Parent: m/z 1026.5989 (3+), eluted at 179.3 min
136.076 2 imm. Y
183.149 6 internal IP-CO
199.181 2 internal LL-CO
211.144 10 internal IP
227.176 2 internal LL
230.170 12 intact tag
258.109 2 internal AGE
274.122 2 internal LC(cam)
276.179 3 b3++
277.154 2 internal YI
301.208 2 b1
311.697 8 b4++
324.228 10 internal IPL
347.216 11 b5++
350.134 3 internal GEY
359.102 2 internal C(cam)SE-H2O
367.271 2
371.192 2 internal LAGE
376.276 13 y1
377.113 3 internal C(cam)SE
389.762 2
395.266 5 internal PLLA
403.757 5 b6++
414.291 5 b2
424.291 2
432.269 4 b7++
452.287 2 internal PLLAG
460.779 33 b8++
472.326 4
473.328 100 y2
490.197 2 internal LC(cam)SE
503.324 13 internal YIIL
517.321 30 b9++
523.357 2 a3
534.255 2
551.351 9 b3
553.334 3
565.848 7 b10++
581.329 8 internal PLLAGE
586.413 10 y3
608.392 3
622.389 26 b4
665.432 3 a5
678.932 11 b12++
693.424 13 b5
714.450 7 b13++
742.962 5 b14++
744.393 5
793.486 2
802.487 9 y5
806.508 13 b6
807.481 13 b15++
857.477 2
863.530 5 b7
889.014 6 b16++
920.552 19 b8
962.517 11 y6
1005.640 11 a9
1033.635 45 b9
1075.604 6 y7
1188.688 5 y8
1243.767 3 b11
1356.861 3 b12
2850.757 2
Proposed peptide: (tmt)-ALHAAIGGIPLLAGEYIILC(cam)SEIPK(tmt) [confident]
PTMs: a TMT 6/10/11-plex tag on the N-terminus, carbamidomethylation on C20 and a TMT 6/10/11-plex tag on K25
Precursor mass error: -0.5 ppm
Explained intensity: 95%
Backbone bonds with an ion: 23 of 24
Source protein: Napsin-A (NAPSA, O96009)
Position in protein: 298-322
Taxon: Homo sapiens
Observed mass: 3076.775 Da
Order not fixed by the main ion series: S21-E22

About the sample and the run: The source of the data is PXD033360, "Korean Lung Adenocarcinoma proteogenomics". The sample comes from Homo sapiens. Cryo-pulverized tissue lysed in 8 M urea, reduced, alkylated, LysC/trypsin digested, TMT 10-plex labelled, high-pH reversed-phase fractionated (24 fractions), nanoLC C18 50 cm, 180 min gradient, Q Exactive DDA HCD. The proteins were cleaved with trypsin. Acquisition: HCD on Q Exactive.